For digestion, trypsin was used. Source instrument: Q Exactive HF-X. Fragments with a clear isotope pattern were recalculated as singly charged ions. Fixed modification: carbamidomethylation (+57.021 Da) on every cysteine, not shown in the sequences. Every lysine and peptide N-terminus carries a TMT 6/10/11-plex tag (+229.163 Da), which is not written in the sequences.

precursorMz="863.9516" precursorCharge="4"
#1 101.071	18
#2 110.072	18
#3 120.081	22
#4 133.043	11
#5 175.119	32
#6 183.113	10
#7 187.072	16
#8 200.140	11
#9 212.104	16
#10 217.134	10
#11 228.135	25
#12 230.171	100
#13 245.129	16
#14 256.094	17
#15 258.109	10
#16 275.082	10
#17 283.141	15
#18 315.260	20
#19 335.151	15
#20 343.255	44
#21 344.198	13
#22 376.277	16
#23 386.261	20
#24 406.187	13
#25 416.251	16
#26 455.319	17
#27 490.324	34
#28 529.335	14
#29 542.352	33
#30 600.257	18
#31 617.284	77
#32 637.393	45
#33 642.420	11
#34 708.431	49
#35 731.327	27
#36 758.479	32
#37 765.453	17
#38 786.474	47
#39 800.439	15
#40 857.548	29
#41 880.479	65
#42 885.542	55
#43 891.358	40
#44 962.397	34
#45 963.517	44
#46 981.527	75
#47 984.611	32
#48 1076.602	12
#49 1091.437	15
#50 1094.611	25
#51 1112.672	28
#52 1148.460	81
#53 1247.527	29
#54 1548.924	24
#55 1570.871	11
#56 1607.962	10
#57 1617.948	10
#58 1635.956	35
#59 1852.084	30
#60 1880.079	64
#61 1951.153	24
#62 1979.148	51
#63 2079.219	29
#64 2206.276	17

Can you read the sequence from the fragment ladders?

The uncharged mass of the precursor at m/z 863.9516 (4+) is 3451.777 Da.

Reading from the C-terminal end, the y series starts at water plus a proton (19.018):
y1 175.119: +156.101 = R
y2 335.151: +160.032 = C(+57.02)
y3 406.187: +71.036 = A
y5 617.284: +211.097 = a gap that may be N + P (this step gives no order)
y6 731.327: +114.043 = N
y7 891.358: +160.031 = C(+57.02)
y8 962.397: +71.039 = A
y9 1091.437: +129.040 = E
y10 1148.460: +57.023 = G
y11 1247.527: +99.067 = V
Last y -> MH+ (whole peptide): 2205.26 = residues left unassigned

The b series goes from the N-terminus, and its starting value is a proton (1.007):
b1 343.255: +342.248 = L/I with the terminal +229.16
b2 490.324: +147.069 = F
b3 637.393: +147.069 = F
b4 708.431: +71.038 = A
b5 765.453: +57.022 = G
b6 880.479: +115.026 = D
b7 981.527: +101.048 = T
b8 1094.611: +113.084 = L/I
b10 1548.924: +454.313 = a gap that may be K(+229.16) + P (this step gives no order)
b11 1635.956: +87.032 = S
b13 1880.079: +244.123 = a gap that may be F + P, or L/I + M (this step gives no order)
b14 1979.148: +99.069 = V
b16 2206.276: +227.128 = a gap that may be A + R, or L/I + N, or Q + V (this step gives no order)

From these steps alone: LFFAGDTL<454.313>S<244.123>V<227.128>VGEACN<211.097>ACR. Mass does not tell L from I, so L stands for either.

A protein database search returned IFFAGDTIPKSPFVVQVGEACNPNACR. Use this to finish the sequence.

PK[TMT6plex] weighs 454.311, for the gap of 454.313.
PF weighs 244.121, for the gap of 244.123.
VQ weighs 227.127, for the gap of 227.128.
PN weighs 211.096, for the gap of 211.097.
The peptide's calculated mass is 3451.779 Da.

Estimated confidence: 0.99
Assigned peaks: 101.071 is Imm-Q | 120.081 is Imm-F | 133.043 is Imm-C(cam) | 175.119 is y1 | 187.072 is internal GE | 200.140 is internal VQ-CO | 212.104 is internal NP | 217.134 is internal PF-CO | 228.135 is internal VQ | 230.171 is intact tag | 245.129 is internal PF | 258.109 is internal GEA | 275.082 is internal CN | 283.141 is internal PNA | 315.260 is a1 | 335.151 is y2 | 343.255 is b1 | 344.198 is internal PFV | 406.187 is y3 | 455.319 is internal PK | 490.324 is b2 | 542.352 is internal PKS | 600.257 is y5-NH3 | 617.284 is y5 | 637.393 is b3 | 708.431 is b4 | 731.327 is y6 | 765.453 is b5 | 786.474 is internal PKSPF | 880.479 is b6 | 885.542 is internal PKSPFV | 891.358 is y7 | 962.397 is y8 | 963.517 is b7-H2O | 981.527 is b7 | 1076.602 is b8-H2O | 1091.437 is y9 | 1094.611 is b8 | 1148.460 is y10 | 1247.527 is y11 | 1548.924 is b10 | 1607.962 is a11 | 1617.948 is b11-H2O | 1635.956 is b11 | 1852.084 is a13 | 1880.079 is b13 | 1951.153 is a14 | 1979.148 is b14 | 2206.276 is b16